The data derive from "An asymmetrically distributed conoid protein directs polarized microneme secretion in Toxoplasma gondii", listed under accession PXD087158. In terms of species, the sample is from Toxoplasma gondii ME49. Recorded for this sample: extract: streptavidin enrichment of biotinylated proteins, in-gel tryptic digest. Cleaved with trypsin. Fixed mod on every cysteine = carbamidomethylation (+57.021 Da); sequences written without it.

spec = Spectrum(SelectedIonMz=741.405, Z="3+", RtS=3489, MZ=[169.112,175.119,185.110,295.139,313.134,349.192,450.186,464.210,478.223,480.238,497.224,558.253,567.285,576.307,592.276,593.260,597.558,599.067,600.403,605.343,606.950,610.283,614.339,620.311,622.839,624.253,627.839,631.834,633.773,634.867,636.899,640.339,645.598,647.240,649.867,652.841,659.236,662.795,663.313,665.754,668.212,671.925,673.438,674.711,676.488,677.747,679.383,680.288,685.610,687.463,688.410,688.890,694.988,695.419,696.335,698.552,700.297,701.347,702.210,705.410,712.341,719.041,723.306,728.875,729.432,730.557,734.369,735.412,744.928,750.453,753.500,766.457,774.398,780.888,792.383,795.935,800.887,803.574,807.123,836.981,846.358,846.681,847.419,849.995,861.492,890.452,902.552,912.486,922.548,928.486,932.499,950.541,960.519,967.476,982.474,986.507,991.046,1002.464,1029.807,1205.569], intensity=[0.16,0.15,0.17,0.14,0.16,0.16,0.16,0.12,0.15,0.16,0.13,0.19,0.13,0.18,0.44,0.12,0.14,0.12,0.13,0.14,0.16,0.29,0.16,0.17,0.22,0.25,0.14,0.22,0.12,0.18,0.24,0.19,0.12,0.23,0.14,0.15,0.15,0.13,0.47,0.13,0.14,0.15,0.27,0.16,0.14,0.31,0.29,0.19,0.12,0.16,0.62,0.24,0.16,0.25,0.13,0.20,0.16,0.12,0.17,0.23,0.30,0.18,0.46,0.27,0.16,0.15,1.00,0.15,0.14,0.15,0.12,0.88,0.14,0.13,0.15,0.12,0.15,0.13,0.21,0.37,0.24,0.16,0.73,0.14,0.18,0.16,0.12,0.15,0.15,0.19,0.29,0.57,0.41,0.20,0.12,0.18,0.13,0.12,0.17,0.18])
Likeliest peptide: SVGRPVVAPSPSQLLAAGGEAMK
Probability: 90%
Other candidates: none
Mods: none
Theoretical neutral mass: 2221.1889 Da
Explained intensity: 20%
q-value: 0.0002
Protein: RNA recognition motif-containing protein (TGME49_240710, S8FAJ1)
Protein positions: 261-283
Order taken from the database: S1-V7, P9-S10, P11-Q13, G18-E20, A21-K23
Ions assigned:
349.192	y3
592.276	y6
663.313	y7
960.519	y10
728.875	y15^2+
695.419	b7
766.457	b8
950.541	b10
744.928	b15^2+
622.839	b13-H2O^2+
679.383	b14-H2O^2+
922.548	a10